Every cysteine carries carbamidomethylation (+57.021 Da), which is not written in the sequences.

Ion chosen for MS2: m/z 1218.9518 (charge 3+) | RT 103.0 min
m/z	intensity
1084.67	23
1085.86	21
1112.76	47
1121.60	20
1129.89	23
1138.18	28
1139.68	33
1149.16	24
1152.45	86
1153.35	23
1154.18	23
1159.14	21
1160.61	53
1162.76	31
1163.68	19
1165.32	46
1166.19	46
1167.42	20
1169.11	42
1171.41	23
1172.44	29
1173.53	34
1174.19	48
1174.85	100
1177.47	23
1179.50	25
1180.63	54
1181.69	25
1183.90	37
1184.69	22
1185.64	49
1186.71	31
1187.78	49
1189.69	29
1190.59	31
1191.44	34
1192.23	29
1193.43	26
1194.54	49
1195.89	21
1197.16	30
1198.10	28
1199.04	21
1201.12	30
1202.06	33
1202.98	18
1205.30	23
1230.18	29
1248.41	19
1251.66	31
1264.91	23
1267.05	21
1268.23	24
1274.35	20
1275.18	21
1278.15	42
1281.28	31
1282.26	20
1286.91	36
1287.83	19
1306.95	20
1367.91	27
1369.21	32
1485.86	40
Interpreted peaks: -
Proposed peptide: unidentified
Observed mass: 3653.834 Da

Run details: Organism(s): Mus musculus. Sample conditions: material: pulmonary artery smooth muscle cells; genotype: BMPR2 mutant, PERK conditional knockout; treatment: hypoxia. Proteolysis: trypsin. MS/MS acquired on Orbitrap Fusion ETD. Low-resolution MS/MS; allow 0.5 m/z on fragment masses.